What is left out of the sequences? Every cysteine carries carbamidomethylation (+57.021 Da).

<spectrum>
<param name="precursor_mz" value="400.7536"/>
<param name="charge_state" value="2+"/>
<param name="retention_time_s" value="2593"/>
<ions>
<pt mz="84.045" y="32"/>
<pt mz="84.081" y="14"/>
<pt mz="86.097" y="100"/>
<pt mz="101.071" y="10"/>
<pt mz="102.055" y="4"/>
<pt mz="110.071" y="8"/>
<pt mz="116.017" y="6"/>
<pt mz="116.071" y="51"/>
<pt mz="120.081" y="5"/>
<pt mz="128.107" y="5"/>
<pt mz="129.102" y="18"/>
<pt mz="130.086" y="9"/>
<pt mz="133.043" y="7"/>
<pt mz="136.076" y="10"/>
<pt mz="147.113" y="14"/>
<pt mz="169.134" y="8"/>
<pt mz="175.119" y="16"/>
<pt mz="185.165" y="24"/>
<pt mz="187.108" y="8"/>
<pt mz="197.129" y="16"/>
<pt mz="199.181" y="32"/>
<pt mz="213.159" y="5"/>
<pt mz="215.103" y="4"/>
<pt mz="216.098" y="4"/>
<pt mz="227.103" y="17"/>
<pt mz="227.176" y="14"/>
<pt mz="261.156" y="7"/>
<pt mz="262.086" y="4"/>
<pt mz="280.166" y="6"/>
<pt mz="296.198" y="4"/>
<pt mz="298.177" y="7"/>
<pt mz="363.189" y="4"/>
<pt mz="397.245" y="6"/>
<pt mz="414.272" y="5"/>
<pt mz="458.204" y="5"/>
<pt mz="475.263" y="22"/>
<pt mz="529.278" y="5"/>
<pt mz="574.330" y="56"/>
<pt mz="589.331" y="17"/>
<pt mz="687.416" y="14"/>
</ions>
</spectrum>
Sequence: LLVTQAR (95%)
PTMs: none
Explained intensity: 54%
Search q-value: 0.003
Source protein: Proteasome subunit alpha type (Q1HQB7)
Organism: Bombyx mori
Measured neutral mass: 799.493 Da
Stretches of unproven order: T4-A6
Explained peaks: 84.05 is imm(Q-NH3), 86.10 is imm(L/I), 101.07 is imm(Q), 175.12 is y1, 185.17 is int LV-CO, 199.18 is a2, 213.16 is int LV, 227.18 is b2, 475.26 is y4, 574.33 is y5, 687.42 is y6

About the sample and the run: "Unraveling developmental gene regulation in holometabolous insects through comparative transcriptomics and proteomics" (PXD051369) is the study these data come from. The sample was prepared from Bombyx mori. Sample conditions: material: whole animal; time: egg, freshly laid (white); stage: egg. The digesting enzyme was trypsin. The instrument in this experiment was Orbitrap Exploris 480; ions were fragmented by HCD.